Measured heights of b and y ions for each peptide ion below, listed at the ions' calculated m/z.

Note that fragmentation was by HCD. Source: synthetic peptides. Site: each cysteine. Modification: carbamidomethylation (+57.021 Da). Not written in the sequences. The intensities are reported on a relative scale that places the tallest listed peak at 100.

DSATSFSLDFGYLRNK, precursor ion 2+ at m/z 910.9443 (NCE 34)
[147.113, 21] = y1,[203.066, 25] = b2,[261.156, 11] = y2,[274.103, 18] = b3,[375.151, 19] = b4,[417.257, 10] = y3,
[462.183, 5] = b5,[530.341, 19] = y4,[606.822, 6] = y10++,[680.356, 5] = y11++,[693.404, 9] = y5,[750.426, 48] = y6,
[809.915, 4] = y14++,[897.494, 100] = y7,[1012.521, 62] = y8,[1125.605, 32] = y9,[1212.637, 91] = y10,[1359.706, 42] = y11,
[1446.738, 42] = y12,[1547.785, 15] = y13

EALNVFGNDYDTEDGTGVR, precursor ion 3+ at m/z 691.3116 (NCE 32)
[175.119, 40] = y1,[201.087, 65] = b2,[274.187, 5] = y2,[314.171, 23] = b3,[331.209, 13] = y3,[428.214, 42] = b4,
[432.257, 5] = y4,[489.278, 80] = y5,[527.282, 57] = b5,[604.305, 100] = y6,[674.351, 16] = b6,[733.348, 47] = y7,
[834.395, 58] = y8,[845.415, 5] = b8,[949.422, 56] = y9,[960.442, 19] = b9,[1112.485, 15] = y10,[1227.512, 5] = y11,
[1238.532, 4] = b11,[1398.577, 7] = y13

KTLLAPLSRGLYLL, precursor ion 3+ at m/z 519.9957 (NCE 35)
[132.102, 100] = y1,[230.150, 9] = b2,[245.186, 25] = y2,[343.234, 8] = b3,[456.318, 15] = b4,[490.816, 2] = b9++,
[519.327, 10] = b10++,[527.355, 35] = b5,[575.869, 65] = b11++,[657.401, 99] = b12++,[713.943, 22] = b13++,[821.488, 10] = y7,
[934.572, 4] = y8,[1031.625, 3] = y9,[1150.731, 6] = b11,[1313.794, 6] = b12

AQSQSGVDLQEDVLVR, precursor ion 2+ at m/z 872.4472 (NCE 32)
[175.119, 27] = y1,[200.103, 65] = b2,[274.187, 14] = y2,[287.135, 18] = b3,[387.271, 27] = y3,[415.194, 4] = b4,
[486.340, 38] = y4,[502.226, 6] = b5,[559.247, 2] = b6,[601.367, 23] = y5,[658.315, 3] = b7,[665.354, 1] = y12++,
[730.409, 29] = y6,[772.899, 1] = y14++,[773.342, 2] = b8,[836.929, 1] = y15++,[858.468, 43] = y7,[886.427, 1] = b9,
[971.552, 51] = y8,[1014.485, 1] = b10,[1086.579, 100] = y9,[1185.647, 21] = y10,[1242.669, 65] = y11,[1329.701, 81] = y12,
[1357.623, 1] = b13,[1457.759, 7] = y13,[1544.792, 33] = y14

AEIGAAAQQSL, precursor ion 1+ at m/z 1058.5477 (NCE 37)
[132.102, 31] = y1,[201.087, 100] = b2,[219.134, 56] = y2,[314.171, 31] = b3,[347.193, 18] = y3,[371.193, 47] = b4,
[442.230, 53] = b5,[475.251, 3] = y4,[513.267, 50] = b6,[584.304, 19] = b7,[712.362, 3] = b8

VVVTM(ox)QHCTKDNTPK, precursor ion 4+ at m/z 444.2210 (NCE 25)
[147.113, 2] = y1,[199.144, 20] = b2,[244.166, 5] = y2,[298.213, 1] = b3,[402.217, 1] = y7++,[439.209, 1] = b11+++,
[459.208, 4] = y11+++,[459.256, 3] = y4,[482.232, 3] = y8++,[492.891, 33] = y12+++,[525.913, 100] = y13+++,[550.761, 5] = y9++,
[558.936, 25] = y14+++,[574.283, 2] = y5,[614.791, 6] = y10++,[688.308, 18] = y11++,[702.378, 1] = y6,[738.832, 44] = y12++,
[788.366, 4] = y13++,[803.426, 1] = y7,[963.456, 1] = y8

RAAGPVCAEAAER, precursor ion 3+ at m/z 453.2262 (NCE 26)
[175.119, 12] = y1,[227.132, 16] = b5++,[276.666, 9] = b6++,[304.162, 3] = y2,[356.204, 86] = b4,[356.682, 13] = b7++,
[375.199, 27] = y3,[392.200, 3] = b8++,[403.677, 9] = y7++,[446.236, 56] = y4,[552.325, 100] = b6,[575.278, 64] = y5,
[646.315, 81] = y6,[712.356, 19] = b7,[783.393, 10] = b8,[806.346, 50] = y7,[905.415, 2] = y8,[912.436, 3] = b9

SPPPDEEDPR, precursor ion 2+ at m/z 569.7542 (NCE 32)
[175.119, 10] = y1,[185.092, 20] = b2,[272.172, 100] = y2,[282.145, 6] = b3,[477.712, 16] = y8++,[526.238, 7] = y9++,
[857.364, 13] = y7,[867.337, 7] = b8,[954.416, 37] = y8

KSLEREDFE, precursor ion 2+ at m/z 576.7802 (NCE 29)
[148.060, 16] = y1,[216.134, 8] = b2,[295.129, 19] = y2,[329.218, 2] = b3,[372.206, 1] = b6++,[410.156, 1] = y3,
[429.719, 33] = b7++,[458.261, 1] = b4,[503.254, 30] = b8++,[614.362, 2] = b5,[695.299, 8] = y5,[743.405, 2] = b6,
[824.342, 13] = y6,[858.432, 17] = b7,[937.426, 31] = y7,[1005.500, 5] = b8,[1024.458, 100] = y8

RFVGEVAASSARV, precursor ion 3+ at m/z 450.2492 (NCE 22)
[118.086, 3] = y1,[216.632, 1] = y4++,[260.148, 9] = y5++,[274.187, 2] = y2,[295.158, 5] = b5++,[295.666, 11] = y6++,
[304.177, 1] = b2,[331.185, 9] = y7++,[344.692, 21] = b6++,[380.211, 49] = b7++,[380.719, 20] = y8++,[403.245, 4] = b3,
[415.730, 14] = b8++,[432.257, 38] = y4,[459.246, 5] = b9++,[460.267, 4] = b4,[519.289, 100] = y5,[589.309, 79] = b5,
[590.326, 100] = y6,[616.331, 2] = b12++,[661.363, 35] = y7,[688.378, 83] = b6,[759.415, 45] = b7,[760.431, 16] = y8,
[830.452, 8] = b8,[917.484, 1] = b9